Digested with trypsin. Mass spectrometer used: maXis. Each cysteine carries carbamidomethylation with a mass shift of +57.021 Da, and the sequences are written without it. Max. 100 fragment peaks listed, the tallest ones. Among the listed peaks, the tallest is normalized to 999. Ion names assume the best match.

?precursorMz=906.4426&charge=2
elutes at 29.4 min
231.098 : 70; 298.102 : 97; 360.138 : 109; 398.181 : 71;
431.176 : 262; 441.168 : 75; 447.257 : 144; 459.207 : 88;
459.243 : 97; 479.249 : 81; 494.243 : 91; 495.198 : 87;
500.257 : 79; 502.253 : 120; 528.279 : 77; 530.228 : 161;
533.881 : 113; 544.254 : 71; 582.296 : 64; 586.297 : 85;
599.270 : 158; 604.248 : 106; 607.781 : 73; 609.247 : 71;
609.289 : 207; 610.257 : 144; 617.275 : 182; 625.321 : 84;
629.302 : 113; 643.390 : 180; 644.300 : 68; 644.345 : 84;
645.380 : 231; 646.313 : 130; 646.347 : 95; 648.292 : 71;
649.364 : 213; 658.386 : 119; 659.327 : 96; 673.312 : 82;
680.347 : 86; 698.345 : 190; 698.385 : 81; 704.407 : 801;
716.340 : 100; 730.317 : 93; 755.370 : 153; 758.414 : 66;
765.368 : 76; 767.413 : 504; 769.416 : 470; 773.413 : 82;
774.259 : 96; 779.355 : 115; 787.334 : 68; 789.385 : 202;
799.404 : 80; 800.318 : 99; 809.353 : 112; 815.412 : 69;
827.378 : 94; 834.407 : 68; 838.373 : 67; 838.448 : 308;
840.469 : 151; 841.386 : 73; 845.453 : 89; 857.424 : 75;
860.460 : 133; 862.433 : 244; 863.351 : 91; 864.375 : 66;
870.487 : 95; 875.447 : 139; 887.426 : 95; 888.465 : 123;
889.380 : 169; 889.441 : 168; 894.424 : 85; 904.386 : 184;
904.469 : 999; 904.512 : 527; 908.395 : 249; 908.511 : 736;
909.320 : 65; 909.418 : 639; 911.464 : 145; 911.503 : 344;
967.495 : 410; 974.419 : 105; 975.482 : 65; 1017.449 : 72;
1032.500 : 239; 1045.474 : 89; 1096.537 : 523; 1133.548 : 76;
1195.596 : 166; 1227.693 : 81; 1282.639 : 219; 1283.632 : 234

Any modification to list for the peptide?
None.

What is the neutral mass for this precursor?
1810.871 Da, i.e. (m/z − 1.00728) × 2.

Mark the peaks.
360.138 int TEE
431.176 b4
459.207 int TEEV
500.257 y4
599.270 b6-H2O
617.275 b6
698.345 b7-H2O
716.340 b7
767.413 y7
827.378 b8-H2O
838.448 y8
967.495 y9
974.419 b9
1045.474 b10
1096.537 y10
1195.596 y11
1282.639 y12
1283.632 y12 13C

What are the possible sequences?
- ATEEVSVEEAPGLTSHR	0.99

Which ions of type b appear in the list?
b4, b6, b7, b9 and b10.

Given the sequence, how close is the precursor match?
The calculated m/z equals 906.4421; accordingly, the error equals +0.5 ppm.

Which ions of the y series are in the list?
y4, y7, y8, y9, y10, y11 and y12.

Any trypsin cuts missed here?
No.